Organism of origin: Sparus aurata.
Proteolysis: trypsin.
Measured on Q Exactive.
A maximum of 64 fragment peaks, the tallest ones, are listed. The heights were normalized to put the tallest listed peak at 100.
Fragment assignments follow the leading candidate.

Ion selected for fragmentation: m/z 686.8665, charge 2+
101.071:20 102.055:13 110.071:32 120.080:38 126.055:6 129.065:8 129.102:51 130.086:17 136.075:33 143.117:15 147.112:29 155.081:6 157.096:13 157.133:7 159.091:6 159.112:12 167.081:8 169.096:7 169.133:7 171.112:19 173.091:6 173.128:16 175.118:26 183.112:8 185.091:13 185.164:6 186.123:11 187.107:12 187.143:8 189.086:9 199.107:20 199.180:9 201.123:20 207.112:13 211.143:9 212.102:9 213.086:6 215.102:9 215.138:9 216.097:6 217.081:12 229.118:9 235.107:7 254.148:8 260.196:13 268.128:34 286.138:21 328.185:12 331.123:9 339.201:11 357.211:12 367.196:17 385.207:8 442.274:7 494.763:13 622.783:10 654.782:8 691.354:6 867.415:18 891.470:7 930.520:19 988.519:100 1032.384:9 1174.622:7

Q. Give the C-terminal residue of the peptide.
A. Arginine, written R.

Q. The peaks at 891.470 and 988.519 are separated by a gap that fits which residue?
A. For a gap of 97.049, the match is proline (P), with residue mass 97.053.

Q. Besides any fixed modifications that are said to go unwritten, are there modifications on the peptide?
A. Yes. On the peptide: carbamidomethylation on C8.

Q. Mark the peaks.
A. 175.118 (y1 +R) | 691.354 (y6) | 891.470 (y8 +SL) | 988.519 (y9 +P) | 494.763 (y9++) | 1174.622 (y11 +SV) | 199.107 (b2 +TP) | 286.138 (b3 +S) | 385.207 (b4 +V) | 442.274 (y4-H2O) | 268.128 (b3-H2O) | 367.196 (b4-H2O) | 171.112 (a2) | 357.211 (a4)

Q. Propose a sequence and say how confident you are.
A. TPSVPSLC(+57.02)ALATR
Estimated confidence: 99%
Lower-ranked matches: -